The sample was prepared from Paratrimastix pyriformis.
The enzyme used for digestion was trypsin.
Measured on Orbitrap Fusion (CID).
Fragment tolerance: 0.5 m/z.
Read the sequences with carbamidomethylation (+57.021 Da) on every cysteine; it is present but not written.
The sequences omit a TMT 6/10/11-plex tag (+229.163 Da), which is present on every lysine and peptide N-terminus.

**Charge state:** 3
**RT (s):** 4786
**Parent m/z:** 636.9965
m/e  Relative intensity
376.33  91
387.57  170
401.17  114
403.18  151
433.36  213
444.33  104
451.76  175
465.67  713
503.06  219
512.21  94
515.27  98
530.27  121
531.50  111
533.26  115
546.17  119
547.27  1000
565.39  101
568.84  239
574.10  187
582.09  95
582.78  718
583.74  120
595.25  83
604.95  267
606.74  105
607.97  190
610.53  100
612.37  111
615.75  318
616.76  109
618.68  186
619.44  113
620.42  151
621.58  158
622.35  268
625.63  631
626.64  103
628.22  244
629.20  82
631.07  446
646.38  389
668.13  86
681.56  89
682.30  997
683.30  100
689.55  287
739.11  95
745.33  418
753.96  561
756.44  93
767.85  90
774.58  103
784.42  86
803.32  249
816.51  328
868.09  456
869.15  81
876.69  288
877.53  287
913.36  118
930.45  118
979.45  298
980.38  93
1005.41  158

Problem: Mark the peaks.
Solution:
y3 +VER	403.18
y5 +NE	646.38
y6 +V	745.33
y7 +A	816.51
y8 +Y	979.45
b5	930.45
b5^2+	465.67
b6^2+ +Y	547.27
b7^2+ +A	582.78
b10^2+ +VNE	753.96
b12^2+ +VE	868.09
b9^2+ or y11-H2O^2+	689.55
parent-H2O^3+	631.07
y8 isotope	980.38

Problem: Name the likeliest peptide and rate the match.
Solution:
- RQTWEYAVNEVER (prob. 99%)

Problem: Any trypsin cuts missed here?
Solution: 1, located after R1.